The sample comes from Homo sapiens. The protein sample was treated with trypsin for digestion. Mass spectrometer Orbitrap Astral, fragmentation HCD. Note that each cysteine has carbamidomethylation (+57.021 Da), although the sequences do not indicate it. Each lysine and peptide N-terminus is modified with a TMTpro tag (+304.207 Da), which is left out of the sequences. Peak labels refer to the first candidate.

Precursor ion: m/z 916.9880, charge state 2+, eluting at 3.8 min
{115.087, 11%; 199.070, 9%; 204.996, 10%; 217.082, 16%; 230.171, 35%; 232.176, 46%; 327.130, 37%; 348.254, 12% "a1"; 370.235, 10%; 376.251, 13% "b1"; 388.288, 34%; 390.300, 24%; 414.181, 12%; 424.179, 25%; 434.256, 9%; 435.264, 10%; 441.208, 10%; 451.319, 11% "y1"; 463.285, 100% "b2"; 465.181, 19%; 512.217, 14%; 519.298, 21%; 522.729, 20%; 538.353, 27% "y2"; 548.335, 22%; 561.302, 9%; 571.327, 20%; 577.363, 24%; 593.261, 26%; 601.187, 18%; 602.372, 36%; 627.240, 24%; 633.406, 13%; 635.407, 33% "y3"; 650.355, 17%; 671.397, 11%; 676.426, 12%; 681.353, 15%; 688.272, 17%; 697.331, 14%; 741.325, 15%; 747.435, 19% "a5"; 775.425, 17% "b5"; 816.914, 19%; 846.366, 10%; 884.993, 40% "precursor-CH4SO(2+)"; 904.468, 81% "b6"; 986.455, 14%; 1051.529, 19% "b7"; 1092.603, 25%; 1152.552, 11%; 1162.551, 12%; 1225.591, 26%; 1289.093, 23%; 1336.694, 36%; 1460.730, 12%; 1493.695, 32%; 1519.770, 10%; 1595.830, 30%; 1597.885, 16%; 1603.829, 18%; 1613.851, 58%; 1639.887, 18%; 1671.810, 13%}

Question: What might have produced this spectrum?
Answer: ASPQSEFM[+15.9949]PSK
Conf.: very high, 99%
Other contenders: nothing close

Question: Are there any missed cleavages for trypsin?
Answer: There are none.